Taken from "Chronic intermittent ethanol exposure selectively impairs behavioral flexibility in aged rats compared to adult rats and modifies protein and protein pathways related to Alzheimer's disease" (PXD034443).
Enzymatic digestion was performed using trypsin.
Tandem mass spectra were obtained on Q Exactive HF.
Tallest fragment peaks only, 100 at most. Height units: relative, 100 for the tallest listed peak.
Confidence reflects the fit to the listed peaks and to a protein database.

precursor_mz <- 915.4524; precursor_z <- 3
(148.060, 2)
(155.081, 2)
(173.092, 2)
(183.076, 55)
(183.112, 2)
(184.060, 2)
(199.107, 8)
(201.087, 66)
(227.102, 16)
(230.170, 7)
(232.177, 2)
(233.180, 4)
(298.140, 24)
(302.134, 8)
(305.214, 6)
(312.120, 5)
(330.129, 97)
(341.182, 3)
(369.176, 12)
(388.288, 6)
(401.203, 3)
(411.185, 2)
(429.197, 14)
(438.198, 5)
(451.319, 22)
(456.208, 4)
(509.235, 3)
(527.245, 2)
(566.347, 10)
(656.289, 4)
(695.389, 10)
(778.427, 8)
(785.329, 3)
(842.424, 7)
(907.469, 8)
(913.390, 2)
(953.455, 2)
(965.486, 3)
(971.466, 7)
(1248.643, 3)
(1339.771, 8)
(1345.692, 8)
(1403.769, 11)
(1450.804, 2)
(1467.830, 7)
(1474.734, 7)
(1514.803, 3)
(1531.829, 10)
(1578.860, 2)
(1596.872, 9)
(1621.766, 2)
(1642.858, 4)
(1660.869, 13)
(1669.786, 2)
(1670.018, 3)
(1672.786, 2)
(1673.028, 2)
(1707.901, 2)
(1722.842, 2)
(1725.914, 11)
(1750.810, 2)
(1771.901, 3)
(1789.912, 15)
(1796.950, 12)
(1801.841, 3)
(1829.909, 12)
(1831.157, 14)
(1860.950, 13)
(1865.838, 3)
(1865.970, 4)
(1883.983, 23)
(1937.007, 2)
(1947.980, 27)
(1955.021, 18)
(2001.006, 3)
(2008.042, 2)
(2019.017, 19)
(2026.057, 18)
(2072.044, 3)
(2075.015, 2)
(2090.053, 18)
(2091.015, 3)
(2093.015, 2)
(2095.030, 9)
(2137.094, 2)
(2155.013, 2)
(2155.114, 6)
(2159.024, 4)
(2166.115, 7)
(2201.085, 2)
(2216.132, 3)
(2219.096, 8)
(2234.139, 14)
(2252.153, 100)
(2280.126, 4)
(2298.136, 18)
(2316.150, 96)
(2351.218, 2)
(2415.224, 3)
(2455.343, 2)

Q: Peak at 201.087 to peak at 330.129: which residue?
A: The spacing comes out at 129.042. That corresponds to glutamate (E), residue mass 129.043.

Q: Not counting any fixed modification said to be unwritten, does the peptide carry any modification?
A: Yes, record acetylation on the N-terminus, a TMTpro tag on K14, oxidation on M16 and a TMTpro tag on K19.

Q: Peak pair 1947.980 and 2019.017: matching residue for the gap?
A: A difference of 71.037 is observed; it matches alanine (A), residue mass 71.037.

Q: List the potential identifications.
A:
1. [Acetyl]-SAEVPEAASAEEQK[TMTpro]EM[Oxidation]EDK[TMTpro]: near certain, 99%

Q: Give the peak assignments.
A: 451.319 y(1) | 566.347 y(2) | 695.389 y(3) | 842.424 y(4) | 971.466 y(5) | 1403.769 y(6) | 1531.829 y(7) | 1660.869 y(8) | 1789.912 y(9) | 1860.950 y(10) | 1947.980 y(11) | 2019.017 y(12) | 2090.053 y(13) | 2219.096 y(14) | 2316.150 y(15) | 2415.224 y(16) | 201.087 b(2) | 330.129 b(3) | 429.197 b(4) | 778.427 y(4)-CH4SO | 907.469 y(5)-CH4SO | 953.455 y(5)-H2O | 1339.771 y(6)-CH4SO | 1467.830 y(7)-CH4SO | 1514.803 y(7)-NH3 | 1596.872 y(8)-CH4SO | 1642.858 y(8)-H2O | 1725.914 y(9)-CH4SO | 1771.901 y(9)-H2O | 1796.950 y(10)-CH4SO | 1883.983 y(11)-CH4SO | 965.486 y(11)-H2O²⁺ | 1955.021 y(12)-CH4SO | 2001.006 y(12)-H2O | 2026.057 y(13)-CH4SO | 2072.044 y(13)-H2O | 2201.085 y(14)-H2O | 2252.153 y(15)-CH4SO | 2298.136 y(15)-H2O | 2351.218 y(16)-CH4SO | 183.076 b(2)-H2O | 312.120 b(3)-H2O | 411.185 b(4)-H2O | 173.092 a(2) | 302.134 a(3) | 401.203 a(4) | 199.107 internal-PE-CO | 227.102 internal-PE | 298.140 internal-PEA | 369.176 internal-PEAA | 456.208 internal-PEAAS | 527.245 internal-PEAASA | 305.214 tag ion

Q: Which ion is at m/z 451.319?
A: Ion: y(1). m/z: 451.319. Corresponds to the last residue (K), charge 1+.

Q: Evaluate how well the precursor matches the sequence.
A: The calculated m/z is 915.4524, so the error is -0.1 ppm.

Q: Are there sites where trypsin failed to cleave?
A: 1, located after K14.

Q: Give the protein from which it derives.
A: cAMP-regulated phosphoprotein 19 (Arpp19, Q712U5), residues 2 to 20.